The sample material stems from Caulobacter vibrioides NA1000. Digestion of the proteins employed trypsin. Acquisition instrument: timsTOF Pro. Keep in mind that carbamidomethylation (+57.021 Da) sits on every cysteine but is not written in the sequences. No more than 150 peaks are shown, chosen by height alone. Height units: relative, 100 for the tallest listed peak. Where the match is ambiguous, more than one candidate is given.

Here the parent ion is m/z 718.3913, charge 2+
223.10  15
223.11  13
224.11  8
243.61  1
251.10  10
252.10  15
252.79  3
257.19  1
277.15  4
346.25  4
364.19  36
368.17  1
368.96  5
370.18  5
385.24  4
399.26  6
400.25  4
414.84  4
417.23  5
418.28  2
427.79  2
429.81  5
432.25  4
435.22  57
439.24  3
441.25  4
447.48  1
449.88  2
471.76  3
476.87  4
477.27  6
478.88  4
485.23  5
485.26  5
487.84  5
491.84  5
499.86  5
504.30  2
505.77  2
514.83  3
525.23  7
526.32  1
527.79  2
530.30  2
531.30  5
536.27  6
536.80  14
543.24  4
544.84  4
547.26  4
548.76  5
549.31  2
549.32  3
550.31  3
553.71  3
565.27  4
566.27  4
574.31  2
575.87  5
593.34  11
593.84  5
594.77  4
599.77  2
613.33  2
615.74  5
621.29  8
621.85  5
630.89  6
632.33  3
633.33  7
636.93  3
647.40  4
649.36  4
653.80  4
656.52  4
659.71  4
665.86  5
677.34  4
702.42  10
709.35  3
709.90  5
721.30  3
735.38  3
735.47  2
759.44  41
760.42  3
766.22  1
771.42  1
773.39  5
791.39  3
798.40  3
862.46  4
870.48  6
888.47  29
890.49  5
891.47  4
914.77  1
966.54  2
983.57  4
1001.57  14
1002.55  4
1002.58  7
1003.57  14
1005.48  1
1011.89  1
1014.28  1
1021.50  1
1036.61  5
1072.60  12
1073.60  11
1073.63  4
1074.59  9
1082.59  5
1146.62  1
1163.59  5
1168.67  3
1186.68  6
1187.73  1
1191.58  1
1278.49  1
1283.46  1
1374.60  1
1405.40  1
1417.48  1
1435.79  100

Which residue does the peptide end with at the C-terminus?
K = lysine.

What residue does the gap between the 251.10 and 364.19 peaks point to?
Observed difference: 113.09. Matching residue: leucine or isoleucine (L/I). Residue mass: 113.08.

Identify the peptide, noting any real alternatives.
{"SYLALEGGVEAAKK": "near certain"}

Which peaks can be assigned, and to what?
223.11: a2
251.10: b2
346.25: y3
364.19: b3
400.25: y4-NH3
435.22: b4
527.79: y11-H2O^2+
530.30: b5-H2O
536.80: y11^2+
593.34: y12^2+
593.84: y12^2+ isotope
677.34: b6
702.42: y7
759.44: y8
773.39: b8-H2O
791.39: b8
870.48: y9-H2O
888.47: y9
983.57: y10-H2O
1001.57: y10
1072.60: y11
1073.60: y11 isotope
1074.59: y11 2nd isotope
1168.67: y12-NH3
1435.79: precursor

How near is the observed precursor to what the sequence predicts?
The calculated value is m/z 718.3932, and the resulting error is -2.6 ppm.

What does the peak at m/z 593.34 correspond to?
The peak at m/z 593.34 is the ion y12^2+, which here means the last 12 residues (LALEGGVEAAKK), charge 2+.